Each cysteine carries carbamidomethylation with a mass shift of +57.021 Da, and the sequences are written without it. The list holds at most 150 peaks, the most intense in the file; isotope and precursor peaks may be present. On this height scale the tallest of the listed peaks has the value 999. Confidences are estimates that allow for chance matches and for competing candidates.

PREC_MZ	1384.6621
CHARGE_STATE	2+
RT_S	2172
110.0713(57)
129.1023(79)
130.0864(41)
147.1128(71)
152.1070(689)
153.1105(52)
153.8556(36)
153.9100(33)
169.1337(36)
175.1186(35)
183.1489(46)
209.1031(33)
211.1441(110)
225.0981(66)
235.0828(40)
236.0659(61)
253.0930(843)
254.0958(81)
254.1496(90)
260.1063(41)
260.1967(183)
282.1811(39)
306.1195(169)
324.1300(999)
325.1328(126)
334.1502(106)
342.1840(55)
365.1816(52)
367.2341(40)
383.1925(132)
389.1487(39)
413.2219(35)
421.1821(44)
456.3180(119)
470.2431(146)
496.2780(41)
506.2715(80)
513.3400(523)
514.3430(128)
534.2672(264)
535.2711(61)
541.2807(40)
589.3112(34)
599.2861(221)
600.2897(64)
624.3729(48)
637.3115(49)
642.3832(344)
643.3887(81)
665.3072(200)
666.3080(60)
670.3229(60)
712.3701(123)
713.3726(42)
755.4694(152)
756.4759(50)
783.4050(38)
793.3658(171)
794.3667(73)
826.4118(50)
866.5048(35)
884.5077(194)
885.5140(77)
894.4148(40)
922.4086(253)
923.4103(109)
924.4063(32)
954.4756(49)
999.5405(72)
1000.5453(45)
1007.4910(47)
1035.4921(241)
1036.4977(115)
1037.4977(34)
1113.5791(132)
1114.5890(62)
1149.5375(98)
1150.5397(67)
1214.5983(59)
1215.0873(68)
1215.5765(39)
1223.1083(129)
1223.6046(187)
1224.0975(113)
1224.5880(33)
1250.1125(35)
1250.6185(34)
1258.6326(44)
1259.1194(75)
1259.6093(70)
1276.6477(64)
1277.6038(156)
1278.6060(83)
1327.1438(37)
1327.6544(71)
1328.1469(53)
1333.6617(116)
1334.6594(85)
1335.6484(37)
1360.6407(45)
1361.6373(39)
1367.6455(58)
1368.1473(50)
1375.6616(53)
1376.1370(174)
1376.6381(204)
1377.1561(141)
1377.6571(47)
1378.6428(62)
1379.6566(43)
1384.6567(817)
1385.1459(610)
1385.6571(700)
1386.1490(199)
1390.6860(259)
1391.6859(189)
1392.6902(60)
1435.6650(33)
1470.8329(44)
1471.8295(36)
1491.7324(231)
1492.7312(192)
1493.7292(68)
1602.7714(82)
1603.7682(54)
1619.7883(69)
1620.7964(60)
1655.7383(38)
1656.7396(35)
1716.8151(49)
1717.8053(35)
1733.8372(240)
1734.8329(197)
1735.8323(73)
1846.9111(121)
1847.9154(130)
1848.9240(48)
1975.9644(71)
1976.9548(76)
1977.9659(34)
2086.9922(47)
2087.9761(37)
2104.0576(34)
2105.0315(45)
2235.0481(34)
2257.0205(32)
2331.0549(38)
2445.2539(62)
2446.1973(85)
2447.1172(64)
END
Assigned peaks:
y1 +K 147.1128
y2 +L 260.1967
y3 +K[+68.0262] 456.3180
y4 +G 513.3400
y5 +E 642.3832
y6 +I 755.4694
y7 +E 884.5077
y8 +D 999.5405
y9 +N 1113.5791
y10 +Y 1276.6477
y11 +G 1333.6617
y12 +G 1390.6860
y13 +T 1491.7324
y14 +Q 1619.7883
y15 +N 1733.8372
y16 +I 1846.9111
y17 +E 1975.9644
y19 +MQ 2235.0481
y21^2+ +PL 1223.1083
y22^2+ +A 1258.6326
y23^2+ +H 1327.1438
b2 +DH 253.0930
b3 +A 324.1300
b4 +P 421.1821
b5 +L 534.2672
b6 +M 665.3072
b7 +Q 793.3658
b8 +E 922.4086
b9 +I 1035.4921
b10 +N 1149.5375
b11 +Q 1277.6038
b12 +T 1378.6428
b13 +G 1435.6650
b15 +GY 1655.7383
y1-H2O 129.1023
y1-NH3 130.0864
y5-H2O 624.3729
y7-H2O 866.5048
y14-NH3 1602.7714
y15-NH3 1716.8151
y18-NH3 2086.9922
y21-NH3^2+ 1214.5983
y22-NH3^2+ 1250.1125
b2-H2O 235.0828
b3-H2O 306.1195
b12-H2O 1360.6407
a2 225.0981
a5 506.2715
a6 637.3115
a8 894.4148
a9 1007.4910
precursor-H2O^2+ 1375.6616
precursor^2+ 1384.6567
int(PL-CO) 183.1489
int(HA) 209.1031
int(PL) 211.1441
int(GK[+68.0262]) 254.1496
int(MQ) 260.1063
int(APL) 282.1811
int(PLM) 342.1840
int(EGK[+68.0262]-H2O) 365.1816
int(GK[+68.0262]L) 367.2341
int(EGK[+68.0262]) 383.1925
int(MQE) 389.1487
int(APLM) 413.2219
int(PLMQ) 470.2431
int(IEGK[+68.0262]) 496.2780
int(PLMQE) 599.2861
int(PLMQEI) 712.3701
Imm-H 110.0713
b2 M+1 254.0958
b3 M+1 325.1328
y4 M+1 514.3430
b5 M+1 535.2711
int(PLMQE) M+1 600.2897
y5 M+1 643.3887
b6 M+1 666.3080
int(PLMQEI) M+1 713.3726
y6 M+1 756.4759
b7 M+1 794.3667
y7 M+1 885.5140
b8 M+1 923.4103
b8 M+2 924.4063
y8 M+1 1000.5453
b9 M+1 1036.4977
b9 M+2 1037.4977
y9 M+1 1114.5890
b10 M+1 1150.5397
y21^2+ M+1 1223.6046
y21^2+ M+2 1224.0975
y22-NH3^2+ M+1 1250.6185
b11 M+1 1278.6060
y23^2+ M+1 1327.6544
y23^2+ M+2 1328.1469
y11 M+1 1334.6594
b12-H2O M+1 1361.6373
b12 M+1 1379.6566
y12 M+1 1391.6859
y12 M+2 1392.6902
y13 M+1 1492.7312
y13 M+2 1493.7292
y14-NH3 M+1 1603.7682
y14 M+1 1620.7964
b15 M+1 1656.7396
y15-NH3 M+1 1717.8053
y15 M+1 1734.8329
y15 M+2 1735.8323
y16 M+1 1847.9154
y16 M+2 1848.9240
y17 M+1 1976.9548
y17 M+2 1977.9659
Peptide: DHAPLMQEINQTGGYNDEIEGK[+68.0262]LK
How sure: near certain
Mods: crotonylation on K22
Theoretical neutral mass: 2767.3123 Da
Precursor mass error: -1.0 ppm
Bonds covered: 23 of 23
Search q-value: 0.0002
Protein: ATP synthase subunit alpha (atpA, P0ABB2)
Location: 478-501
Taxon: Escherichia coli
Observed mass: 2767.310 Da
Residues the ladder does not order: none

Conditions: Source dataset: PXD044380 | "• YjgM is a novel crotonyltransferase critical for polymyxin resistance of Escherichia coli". The sample is from Escherichia coli. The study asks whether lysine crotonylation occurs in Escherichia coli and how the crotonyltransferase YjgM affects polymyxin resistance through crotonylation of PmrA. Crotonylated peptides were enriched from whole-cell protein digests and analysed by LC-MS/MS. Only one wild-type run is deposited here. Experimental condition: material: whole-cell protein; genotype: wild type; extract: crotonyl-lysine peptide enrichment. The proteins had been digested by trypsin. Mass spectrometer: Q Exactive. Fragmentation method: HCD.